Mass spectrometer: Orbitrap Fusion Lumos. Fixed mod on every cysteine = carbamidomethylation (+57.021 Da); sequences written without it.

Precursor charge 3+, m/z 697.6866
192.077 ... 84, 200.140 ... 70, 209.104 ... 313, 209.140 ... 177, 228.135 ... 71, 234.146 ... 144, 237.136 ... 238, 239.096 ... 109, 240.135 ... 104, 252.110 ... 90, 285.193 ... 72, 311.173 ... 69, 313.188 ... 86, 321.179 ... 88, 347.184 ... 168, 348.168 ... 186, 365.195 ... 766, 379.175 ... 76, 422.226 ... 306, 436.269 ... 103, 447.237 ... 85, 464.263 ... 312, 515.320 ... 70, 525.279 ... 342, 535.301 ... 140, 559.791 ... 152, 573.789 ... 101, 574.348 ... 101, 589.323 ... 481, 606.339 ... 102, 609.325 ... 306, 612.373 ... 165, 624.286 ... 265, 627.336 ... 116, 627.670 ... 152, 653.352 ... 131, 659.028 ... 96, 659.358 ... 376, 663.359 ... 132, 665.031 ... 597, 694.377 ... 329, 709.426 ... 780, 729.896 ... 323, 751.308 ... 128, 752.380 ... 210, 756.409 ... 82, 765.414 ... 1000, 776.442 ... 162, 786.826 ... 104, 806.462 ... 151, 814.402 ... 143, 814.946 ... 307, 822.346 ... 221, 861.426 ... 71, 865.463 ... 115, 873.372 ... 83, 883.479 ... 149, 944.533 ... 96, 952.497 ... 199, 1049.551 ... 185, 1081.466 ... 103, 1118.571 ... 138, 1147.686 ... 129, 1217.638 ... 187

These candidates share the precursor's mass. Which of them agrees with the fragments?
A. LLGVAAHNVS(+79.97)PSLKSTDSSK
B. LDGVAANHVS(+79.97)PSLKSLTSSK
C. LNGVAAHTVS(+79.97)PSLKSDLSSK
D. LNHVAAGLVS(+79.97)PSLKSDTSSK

Option D, LNHVAAGLVS(+79.97)PSLKSDTSSK. Totals of matched b and y ions: 9 for A, 4 for B, 4 for C and 17 for D.

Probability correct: 0.99
Peak assignments: 765.414 y16-H3PO4++, 365.195 b3, 665.031 parent-H3PO4+++, 525.279 y10++, 694.377 y14-H3PO4++, 729.896 y15-H3PO4++, 464.263 b4, 814.946 y17-H3PO4++, 609.325 y12-H3PO4++, 422.226 y4, 624.286 y6, 237.136 int. HV, 752.380 y7, 952.497 y9, 1217.638 y12-H3PO4, 348.168 b3-NH3, 1049.551 y10, 209.140 int. HV-CO, 347.184 b3-H2O, 776.442 b8, 559.791 y11-H3PO4++, 883.479 y18-H3PO4++, 234.146 y2, 814.402 y16++, 535.301 b5, 1118.571 y11-H3PO4, 663.359 b7, 865.463 y8, 436.269 a4, 606.339 b6, 944.533 b10-H3PO4, 252.110 int. NH, 321.179 y3, 313.188 int. AAGL, 447.237 b4-NH3, 228.135 b2, 200.140 a2